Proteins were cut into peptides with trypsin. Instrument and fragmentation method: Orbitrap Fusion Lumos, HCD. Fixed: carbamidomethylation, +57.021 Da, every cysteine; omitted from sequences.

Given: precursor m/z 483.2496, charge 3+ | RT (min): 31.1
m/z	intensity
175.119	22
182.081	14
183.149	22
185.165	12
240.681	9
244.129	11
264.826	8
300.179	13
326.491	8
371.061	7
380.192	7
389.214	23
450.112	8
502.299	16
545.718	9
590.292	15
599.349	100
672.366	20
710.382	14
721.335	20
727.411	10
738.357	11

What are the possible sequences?
1) KAFNEMQPIVDR (confidence 99%)

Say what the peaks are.
175.119 -> y1+, 300.179 -> y5++, 389.214 -> y3+, 502.299 -> y4+, 590.292 -> b5+, 599.349 -> y5+, 710.382 -> y6-NH3+, 721.335 -> b6+, 727.411 -> y6+